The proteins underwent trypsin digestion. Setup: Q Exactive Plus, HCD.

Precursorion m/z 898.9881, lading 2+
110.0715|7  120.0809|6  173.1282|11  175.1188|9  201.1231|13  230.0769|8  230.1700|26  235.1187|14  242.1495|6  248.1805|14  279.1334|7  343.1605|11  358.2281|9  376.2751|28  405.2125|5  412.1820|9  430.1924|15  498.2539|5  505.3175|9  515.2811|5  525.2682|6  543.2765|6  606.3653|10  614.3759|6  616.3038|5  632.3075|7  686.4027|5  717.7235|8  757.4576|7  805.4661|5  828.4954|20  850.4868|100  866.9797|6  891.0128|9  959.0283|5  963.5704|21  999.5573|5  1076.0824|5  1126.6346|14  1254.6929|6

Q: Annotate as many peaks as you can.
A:
376.2751  y_1 +K[TMT6plex]
505.3175  y_2 +E
606.3653  y_3 +T
850.4868  y_5 +PF
963.5704  y_6 +L
1126.6346  y_7 +Y
1254.6929  y_8 +Q
201.1231  b_2 +SL
430.1924  b_4 +ND
543.2765  b_5 +L
412.1820  b_4-H2O
525.2682  b_5-H2O
173.1282  a_2
515.2811  a_5
230.0769  internal-ND
242.1495  internal-LQ
343.1605  internal-LND
405.2125  internal-LQY
120.0809  immonium F
230.1700  cleaved tag

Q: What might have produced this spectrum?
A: SLNDLQYLPFTEK[TMT6plex]
How sure: 0.99
Lower-ranked matches: n/a

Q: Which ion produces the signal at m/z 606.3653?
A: m/z 606.3653 is assigned as y_3, that is, the last 3 residues (TEK), charge 1+.

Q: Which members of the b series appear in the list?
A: b2, b4 and b5.

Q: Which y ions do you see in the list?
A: y1, y2, y3, y5, y6, y7 and y8.